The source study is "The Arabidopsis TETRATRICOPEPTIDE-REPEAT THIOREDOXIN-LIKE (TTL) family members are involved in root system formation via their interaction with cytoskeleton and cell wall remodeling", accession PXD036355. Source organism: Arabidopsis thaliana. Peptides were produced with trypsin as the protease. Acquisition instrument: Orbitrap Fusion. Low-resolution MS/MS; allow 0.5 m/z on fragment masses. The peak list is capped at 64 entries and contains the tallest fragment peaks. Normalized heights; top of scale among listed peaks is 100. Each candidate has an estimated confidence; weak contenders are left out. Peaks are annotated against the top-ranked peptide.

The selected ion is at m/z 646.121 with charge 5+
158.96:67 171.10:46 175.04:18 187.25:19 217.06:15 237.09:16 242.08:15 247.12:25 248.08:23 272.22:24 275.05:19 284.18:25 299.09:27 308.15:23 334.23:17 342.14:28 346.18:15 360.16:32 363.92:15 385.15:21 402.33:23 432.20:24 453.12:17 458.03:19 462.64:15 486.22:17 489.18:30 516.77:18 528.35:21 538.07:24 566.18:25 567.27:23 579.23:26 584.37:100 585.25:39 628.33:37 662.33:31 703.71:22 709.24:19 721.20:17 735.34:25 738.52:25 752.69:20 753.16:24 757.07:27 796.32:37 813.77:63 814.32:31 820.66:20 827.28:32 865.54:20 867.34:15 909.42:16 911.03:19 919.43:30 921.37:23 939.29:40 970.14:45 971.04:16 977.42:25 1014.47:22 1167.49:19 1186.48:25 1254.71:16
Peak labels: y1 +R = 175.04 | y2 +P = 272.22 | y5 +PSK = 584.37 | y7 +PD = 796.32 | y16^2+ = 919.43 | y17^2+ +T = 970.14 | b2 +AS = 158.96 | b4 +TD[Carbamidomethyl] = 432.20 | b5 +F = 579.23 | b7 +VG = 735.34 | b3-18 = 242.08 | y5 iso1 = 585.25
Putative IDs: {"ASTD[Carbamidomethyl]FVGLNYYTSVFSNHLEKPDPSKPR": 0.40}